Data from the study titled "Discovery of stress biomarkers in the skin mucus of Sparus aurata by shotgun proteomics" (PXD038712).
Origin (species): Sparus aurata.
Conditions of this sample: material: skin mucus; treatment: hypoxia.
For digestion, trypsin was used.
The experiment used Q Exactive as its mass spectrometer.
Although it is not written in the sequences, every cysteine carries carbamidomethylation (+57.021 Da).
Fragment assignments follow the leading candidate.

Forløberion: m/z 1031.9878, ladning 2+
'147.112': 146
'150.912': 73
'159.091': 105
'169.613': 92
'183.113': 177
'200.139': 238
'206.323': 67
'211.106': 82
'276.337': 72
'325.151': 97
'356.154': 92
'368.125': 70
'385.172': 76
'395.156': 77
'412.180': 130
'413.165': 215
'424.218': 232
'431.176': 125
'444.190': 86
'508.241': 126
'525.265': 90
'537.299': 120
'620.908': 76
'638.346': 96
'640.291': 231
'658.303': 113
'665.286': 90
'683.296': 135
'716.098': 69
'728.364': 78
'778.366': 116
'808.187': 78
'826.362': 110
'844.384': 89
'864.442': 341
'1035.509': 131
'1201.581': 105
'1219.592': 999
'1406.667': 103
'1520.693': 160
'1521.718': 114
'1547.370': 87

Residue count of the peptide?
It contains 18 residues.

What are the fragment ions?
| m/z | ion |
|---|---|
| 147.112 | y1 |
| 424.218 | y3 |
| 537.299 | y4 |
| 638.346 | y5 |
| 864.442 | y7 |
| 1035.509 | y9 |
| 1219.592 | y11 |
| 1520.693 | y13 |
| 658.303 | b6 |
| 844.384 | b7 |
| 1201.581 | y11-H2O |
| 211.106 | b2-NH3 |
| 325.151 | b3-H2O |
| 412.180 | b4-H2O |
| 413.165 | b4-NH3 |
| 525.265 | b5-H2O |
| 640.291 | b6-H2O |
| 826.362 | b7-H2O |
| 200.139 | a2 |
| 356.154 | PSGN internal |
| 431.176 | DSID internal |
| 159.091 | imm(W) |

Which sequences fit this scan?
#1 QVDSIDWPSGNPETINYK [99%]